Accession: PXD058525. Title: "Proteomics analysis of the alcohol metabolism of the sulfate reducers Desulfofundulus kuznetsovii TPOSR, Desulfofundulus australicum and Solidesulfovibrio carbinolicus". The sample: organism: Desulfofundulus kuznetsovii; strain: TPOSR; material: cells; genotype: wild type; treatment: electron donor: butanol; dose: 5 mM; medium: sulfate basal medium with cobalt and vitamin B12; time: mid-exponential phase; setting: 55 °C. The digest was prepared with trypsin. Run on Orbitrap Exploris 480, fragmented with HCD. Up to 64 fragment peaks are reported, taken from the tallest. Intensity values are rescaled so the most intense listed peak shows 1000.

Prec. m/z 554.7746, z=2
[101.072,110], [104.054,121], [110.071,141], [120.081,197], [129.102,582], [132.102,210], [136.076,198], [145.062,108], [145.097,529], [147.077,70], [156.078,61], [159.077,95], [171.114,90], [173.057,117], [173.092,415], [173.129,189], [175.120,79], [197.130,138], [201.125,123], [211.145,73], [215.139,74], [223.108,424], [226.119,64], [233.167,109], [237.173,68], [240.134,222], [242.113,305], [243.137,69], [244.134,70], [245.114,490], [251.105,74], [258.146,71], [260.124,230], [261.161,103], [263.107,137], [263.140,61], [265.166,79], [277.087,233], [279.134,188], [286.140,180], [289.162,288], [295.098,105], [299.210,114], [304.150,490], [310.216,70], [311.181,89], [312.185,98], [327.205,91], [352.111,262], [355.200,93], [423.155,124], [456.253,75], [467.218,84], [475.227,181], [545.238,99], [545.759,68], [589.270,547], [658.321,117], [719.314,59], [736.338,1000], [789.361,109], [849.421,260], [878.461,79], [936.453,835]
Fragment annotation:
175.120  y1
289.162  y2
475.227  y4
589.270  y5
736.338  y6
849.421  y7
936.453  y8
173.092  b2
260.124  b3
719.314  y6-NH3
242.113  b3-H2O
355.200  b4-H2O
145.097  a2
159.077  internal-AS
173.129  internal-SL-CO
201.125  internal-SL
233.167  internal-LF-CO
261.161  internal-LF
120.081  immonium F
Top hit: TASLFNADNR
Confidence in the match: firm
Monoisotopic mass: 1107.5309 Da; Error: +3.4 ppm; Explained intensity: 46%; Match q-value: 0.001; Observed mass: 1107.535 Da